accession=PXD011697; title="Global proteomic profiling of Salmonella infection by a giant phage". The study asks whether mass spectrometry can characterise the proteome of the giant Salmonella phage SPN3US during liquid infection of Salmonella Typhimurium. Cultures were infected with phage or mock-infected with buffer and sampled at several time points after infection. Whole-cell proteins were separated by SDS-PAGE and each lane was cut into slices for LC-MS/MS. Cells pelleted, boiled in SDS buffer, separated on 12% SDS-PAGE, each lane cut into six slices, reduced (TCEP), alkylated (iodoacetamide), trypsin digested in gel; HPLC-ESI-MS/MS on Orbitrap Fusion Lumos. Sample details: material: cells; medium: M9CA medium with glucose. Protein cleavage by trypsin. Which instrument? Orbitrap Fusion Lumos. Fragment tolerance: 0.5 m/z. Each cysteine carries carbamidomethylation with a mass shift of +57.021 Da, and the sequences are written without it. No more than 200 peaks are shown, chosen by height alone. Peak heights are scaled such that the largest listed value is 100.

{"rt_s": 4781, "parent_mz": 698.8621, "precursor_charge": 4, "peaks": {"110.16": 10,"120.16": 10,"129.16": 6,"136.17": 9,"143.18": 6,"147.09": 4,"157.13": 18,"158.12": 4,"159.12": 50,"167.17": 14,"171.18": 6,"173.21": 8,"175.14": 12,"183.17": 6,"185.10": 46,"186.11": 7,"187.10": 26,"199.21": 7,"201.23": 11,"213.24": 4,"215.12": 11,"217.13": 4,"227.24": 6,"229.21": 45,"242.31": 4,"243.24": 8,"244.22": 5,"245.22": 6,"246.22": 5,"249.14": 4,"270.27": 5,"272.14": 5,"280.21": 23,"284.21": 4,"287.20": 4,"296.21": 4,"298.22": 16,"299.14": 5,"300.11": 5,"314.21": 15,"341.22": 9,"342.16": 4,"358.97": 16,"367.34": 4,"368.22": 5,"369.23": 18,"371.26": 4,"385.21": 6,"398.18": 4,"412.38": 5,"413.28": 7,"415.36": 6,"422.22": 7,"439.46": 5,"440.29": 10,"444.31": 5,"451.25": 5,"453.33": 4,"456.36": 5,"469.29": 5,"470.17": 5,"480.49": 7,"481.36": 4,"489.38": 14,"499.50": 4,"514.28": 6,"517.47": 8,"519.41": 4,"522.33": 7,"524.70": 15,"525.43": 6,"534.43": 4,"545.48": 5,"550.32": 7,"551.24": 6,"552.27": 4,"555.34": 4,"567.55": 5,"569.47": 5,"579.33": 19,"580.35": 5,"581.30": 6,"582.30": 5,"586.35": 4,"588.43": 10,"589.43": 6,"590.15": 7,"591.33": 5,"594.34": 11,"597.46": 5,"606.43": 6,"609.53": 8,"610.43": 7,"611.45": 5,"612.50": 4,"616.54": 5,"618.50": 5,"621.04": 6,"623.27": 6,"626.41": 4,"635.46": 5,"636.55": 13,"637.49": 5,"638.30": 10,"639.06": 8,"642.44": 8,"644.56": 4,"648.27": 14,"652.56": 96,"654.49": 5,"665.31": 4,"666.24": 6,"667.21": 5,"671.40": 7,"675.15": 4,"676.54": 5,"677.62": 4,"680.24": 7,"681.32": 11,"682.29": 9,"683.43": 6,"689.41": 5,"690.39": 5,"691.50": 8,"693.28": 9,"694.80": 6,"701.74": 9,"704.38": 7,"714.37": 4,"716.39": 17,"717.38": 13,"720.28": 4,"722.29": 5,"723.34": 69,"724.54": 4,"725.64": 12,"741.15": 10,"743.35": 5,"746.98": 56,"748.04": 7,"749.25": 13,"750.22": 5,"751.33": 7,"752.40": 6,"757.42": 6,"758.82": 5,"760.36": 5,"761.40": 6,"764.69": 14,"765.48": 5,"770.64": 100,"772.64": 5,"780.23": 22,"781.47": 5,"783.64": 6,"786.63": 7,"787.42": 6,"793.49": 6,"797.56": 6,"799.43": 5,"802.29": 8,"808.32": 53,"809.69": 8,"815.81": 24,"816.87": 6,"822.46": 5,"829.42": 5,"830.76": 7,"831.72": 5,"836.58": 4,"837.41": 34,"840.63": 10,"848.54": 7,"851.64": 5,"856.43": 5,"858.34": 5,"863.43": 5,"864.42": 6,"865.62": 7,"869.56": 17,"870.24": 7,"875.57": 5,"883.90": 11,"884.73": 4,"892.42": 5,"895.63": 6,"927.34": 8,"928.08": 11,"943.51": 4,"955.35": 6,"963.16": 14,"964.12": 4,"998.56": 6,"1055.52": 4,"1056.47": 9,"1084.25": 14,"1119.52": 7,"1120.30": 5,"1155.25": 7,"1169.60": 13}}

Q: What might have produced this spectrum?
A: SVPSIAAGNAASHAIGLGQM(ox)NLHGYLAR 0.99

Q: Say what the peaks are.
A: imm(H) 110.16 | imm(Y) 136.17 | y(1)-H2O 157.13 | a(2) 159.12 | y(1) 175.14 | b(2) 187.10 | y(2)-NH3 229.21 | b(3) 284.21 | y(3)-H2O 341.22 | y(6)²⁺ or y(3) 358.97 | b(4) 371.26 | y(4) 522.33 | b(6) 555.34 | y(5) 579.33 | y(5) M+1 580.35 | b(7) 626.41 | y(11)²⁺ 638.30 | y(18)³⁺ 642.44 | y(6) 716.39 | y(21)³⁺ or y(13)²⁺ 723.34 | y(22)³⁺ 746.98 | y(23)³⁺ 770.64 | y(14)²⁺ 780.23 | y(24)³⁺ 808.32 | y(15)²⁺ 815.81 | y(7) 829.42 | y(25)³⁺ 837.41 | y(26)³⁺ 869.56 | y(16)²⁺ 883.90 | y(17)²⁺ 927.34 | y(8) 943.51 | y(18)²⁺ 963.16 | y(21)²⁺ 1084.25

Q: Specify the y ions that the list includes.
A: y1, y4, y5, y6, y7, y8, y11, y14, y15, y16, y17, y18, y21, y22, y23, y24, y25 and y26.

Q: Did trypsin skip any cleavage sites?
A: Count: 0.

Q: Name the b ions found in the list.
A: b2, b3, b4, b6 and b7.

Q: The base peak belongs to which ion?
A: At m/z 770.64 the ion is y(23)³⁺, which denotes the last 23 residues (AAGNAASHAIGLGQMNLHGYLAR), charge 3+.